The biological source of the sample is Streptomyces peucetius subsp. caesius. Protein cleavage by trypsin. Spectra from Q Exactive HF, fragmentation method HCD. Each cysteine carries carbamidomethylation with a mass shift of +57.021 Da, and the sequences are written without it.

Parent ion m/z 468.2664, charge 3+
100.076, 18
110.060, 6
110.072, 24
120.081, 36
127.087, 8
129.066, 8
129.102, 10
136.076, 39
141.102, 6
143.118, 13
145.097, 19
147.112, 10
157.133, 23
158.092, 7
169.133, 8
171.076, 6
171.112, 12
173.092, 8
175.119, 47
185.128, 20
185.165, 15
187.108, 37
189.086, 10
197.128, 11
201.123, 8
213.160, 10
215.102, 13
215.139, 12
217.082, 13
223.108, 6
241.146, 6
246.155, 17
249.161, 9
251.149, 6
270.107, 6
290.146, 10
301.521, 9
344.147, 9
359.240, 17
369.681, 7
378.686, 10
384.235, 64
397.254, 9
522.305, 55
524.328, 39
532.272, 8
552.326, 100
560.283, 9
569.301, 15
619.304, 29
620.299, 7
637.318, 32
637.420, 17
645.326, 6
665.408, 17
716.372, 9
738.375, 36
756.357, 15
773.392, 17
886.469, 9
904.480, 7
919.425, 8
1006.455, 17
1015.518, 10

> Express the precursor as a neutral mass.
Evaluating 3 × (m/z − 1.00728) gives 1401.777 Da.

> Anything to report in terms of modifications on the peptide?
No, there is none to report.

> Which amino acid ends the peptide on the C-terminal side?
Arginine (R).

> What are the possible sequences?
RVAGPALTDYIAR
Reliability: 99%

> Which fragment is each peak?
{"y1": 175.12, "y2": 246.16, "y3": 359.24, "y4": 522.31, "y6": 738.38, "b4": 384.24, "b5²⁺": 241.15, "b6": 552.33, "b7": 665.41, "y1-NH3": 158.09, "y5-NH3": 620.30, "y8-H2O": 904.48, "b2-NH3²⁺": 120.08, "a6": 524.33, "internal-AG": 129.07, "internal-VA-CO": 143.12, "internal-AL-CO": 157.13, "internal-VA": 171.11, "internal-AL": 185.13, "internal-TD-CO": 189.09, "internal-LT-H2O": 197.13, "internal-LT": 215.14, "internal-TD": 217.08, "Imm-Y": 136.08}

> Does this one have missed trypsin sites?
The peptide has 1, after R1.

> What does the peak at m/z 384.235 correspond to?
At m/z 384.235 the ion is b4, which denotes the first 4 residues (RVAG), charge 1+.

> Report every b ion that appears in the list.
b4, b5, b6 and b7.

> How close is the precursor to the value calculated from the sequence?
The calculated m/z comes out at 468.2649, for an error of +3.2 ppm.